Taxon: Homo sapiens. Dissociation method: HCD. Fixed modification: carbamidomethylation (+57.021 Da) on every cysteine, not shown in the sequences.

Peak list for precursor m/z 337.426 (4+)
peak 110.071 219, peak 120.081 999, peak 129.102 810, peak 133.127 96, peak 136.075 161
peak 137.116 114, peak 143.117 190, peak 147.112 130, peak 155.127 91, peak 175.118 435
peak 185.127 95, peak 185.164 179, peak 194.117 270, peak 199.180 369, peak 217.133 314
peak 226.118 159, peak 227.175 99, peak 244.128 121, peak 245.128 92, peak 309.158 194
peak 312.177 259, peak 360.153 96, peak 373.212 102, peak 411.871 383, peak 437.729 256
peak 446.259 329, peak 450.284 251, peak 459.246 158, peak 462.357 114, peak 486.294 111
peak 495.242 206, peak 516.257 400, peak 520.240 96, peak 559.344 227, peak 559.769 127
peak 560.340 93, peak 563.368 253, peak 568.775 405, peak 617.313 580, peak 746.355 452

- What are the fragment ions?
  110.071 (H immonium) | 120.081 (F immonium) | 175.118 (y1) | 217.133 (PF-CO internal) | 244.128 (DK internal) | 245.128 (PF internal) | 309.158 (y5++) | 312.177 (y2) | 360.153 (PFD internal) | 411.871 (y10+++) | 437.729 (y7++) | 459.246 (y3) | 495.242 (y8++) | 520.240 (FDKE internal) | 559.769 (y9-H2O++) | 568.775 (y9++) | 617.313 (y5) | 746.355 (y6)

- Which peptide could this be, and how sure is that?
  LPFDKETGFHR
Estimated confidence: firm, 99%
Runners-up: -